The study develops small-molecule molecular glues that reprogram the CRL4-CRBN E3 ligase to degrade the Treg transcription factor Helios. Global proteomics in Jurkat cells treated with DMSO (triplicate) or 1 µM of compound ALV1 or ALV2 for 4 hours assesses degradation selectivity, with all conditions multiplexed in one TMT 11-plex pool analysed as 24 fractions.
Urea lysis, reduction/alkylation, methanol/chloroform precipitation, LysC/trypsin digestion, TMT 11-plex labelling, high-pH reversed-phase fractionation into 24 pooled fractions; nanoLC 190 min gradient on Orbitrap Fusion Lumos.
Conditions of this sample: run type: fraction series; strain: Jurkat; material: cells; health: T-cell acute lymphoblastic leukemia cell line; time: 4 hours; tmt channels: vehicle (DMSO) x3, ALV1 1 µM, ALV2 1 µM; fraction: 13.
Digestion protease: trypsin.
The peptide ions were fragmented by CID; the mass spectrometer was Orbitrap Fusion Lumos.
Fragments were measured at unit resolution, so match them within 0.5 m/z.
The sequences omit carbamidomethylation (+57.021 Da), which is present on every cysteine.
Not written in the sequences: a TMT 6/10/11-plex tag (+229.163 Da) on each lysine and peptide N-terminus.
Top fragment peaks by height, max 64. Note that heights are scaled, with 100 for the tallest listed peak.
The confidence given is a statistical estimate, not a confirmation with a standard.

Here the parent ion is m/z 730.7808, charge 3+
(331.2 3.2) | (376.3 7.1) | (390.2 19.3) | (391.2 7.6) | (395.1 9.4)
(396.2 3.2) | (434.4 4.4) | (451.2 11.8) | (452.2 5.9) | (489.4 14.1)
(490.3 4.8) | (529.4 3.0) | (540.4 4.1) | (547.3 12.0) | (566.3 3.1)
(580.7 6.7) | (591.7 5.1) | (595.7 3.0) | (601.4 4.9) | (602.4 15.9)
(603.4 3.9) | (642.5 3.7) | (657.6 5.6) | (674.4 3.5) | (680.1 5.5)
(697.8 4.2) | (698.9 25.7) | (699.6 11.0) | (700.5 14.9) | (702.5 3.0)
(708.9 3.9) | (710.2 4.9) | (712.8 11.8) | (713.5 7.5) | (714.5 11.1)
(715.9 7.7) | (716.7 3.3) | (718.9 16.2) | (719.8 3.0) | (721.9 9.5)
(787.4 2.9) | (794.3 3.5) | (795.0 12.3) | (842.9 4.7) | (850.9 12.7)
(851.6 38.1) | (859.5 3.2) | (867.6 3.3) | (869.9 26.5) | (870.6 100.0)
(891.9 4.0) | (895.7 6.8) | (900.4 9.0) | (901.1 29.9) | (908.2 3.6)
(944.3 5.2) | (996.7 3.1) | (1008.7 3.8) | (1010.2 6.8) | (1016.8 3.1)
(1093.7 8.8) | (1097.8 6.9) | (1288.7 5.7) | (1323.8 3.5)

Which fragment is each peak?
851.6 is b14++; 602.4 is y3; 489.4 is y2; 795.0 is b13++; 547.3 is y7++; 699.6 is b5; 721.9 is b12-H2O++; 1093.7 is y7; 713.5 is y4-NH3; 376.3 is y1; 1097.8 is b9; 895.7 is b7; 490.3 is y2 isotope; 434.4 is y5++; 540.4 is b9-H2O++; 603.4 is y3 isotope; 642.5 is b4; 908.2 is b15++; 1323.8 is b11; 867.6 is y5; 529.4 is b3

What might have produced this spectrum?
  VSLLGPVTTPEHQLLK - almost certain, 99%

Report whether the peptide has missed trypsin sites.
There are none.

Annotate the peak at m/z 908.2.
Peak at m/z 908.2, assigned b15++: the first 15 residues (VSLLGPVTTPEHQLL), charge 2+.

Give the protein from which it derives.
Rac GTPase-activating protein 1 (RACGAP1, Q9H0H5), residues 572 to 587.